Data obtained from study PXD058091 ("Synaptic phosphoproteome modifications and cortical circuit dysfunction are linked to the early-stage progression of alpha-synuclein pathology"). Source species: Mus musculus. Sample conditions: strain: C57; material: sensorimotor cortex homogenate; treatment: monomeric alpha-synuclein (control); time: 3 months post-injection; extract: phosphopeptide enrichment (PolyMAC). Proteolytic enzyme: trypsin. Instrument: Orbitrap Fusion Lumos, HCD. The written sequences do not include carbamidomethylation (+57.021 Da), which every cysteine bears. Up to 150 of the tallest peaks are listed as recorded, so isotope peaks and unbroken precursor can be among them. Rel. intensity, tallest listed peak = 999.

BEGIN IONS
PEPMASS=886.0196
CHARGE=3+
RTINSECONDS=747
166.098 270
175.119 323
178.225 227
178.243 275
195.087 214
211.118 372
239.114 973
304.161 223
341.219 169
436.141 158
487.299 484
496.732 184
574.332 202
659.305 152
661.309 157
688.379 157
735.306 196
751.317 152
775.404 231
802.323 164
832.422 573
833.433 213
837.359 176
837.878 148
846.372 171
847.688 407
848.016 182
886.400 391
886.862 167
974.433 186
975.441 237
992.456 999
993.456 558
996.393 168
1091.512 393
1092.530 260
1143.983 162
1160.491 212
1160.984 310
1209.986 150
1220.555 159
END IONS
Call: HTPNTSDNEGS(ph)DTEVCGSNSPSKR
Reliability: likely, 70%
Alternatives: HTPNTS(ph)DNEGSDTEVCGSNSPSKR [long shot, 10%]; HTPNT(ph)SDNEGSDTEVCGSNSPSKR [long shot, 5%]; anything else [long shot, 15%]
The doubt is over which residue is modified.
Source protein: PDZ domain-containing protein 8 (Pdzd8, B9EJ80); Residues: 963-986; Species: Mus musculus
Explained peaks for the leading candidate: 175.119 [y1], 211.118 [a2], 239.114 [b2], 487.299 [y4], 496.732 [y9++], 574.332 [y5], 661.309 [y12++], 688.379 [y6], 735.306 [b7-H2O], 775.404 [y7], 802.323 [y14++], 832.422 [y8], 833.433 [y8 iso1], 846.372 [y16-H3PO4++], 974.433 [y9-H2O], 975.441 [y9-NH3], 992.456 [y9], 993.456 [y9 iso1], 996.393 [b9], 1091.512 [y10], 1160.491 [y22-H3PO4++], 1160.984 [y22-H3PO4++ iso1], 1220.555 [y11]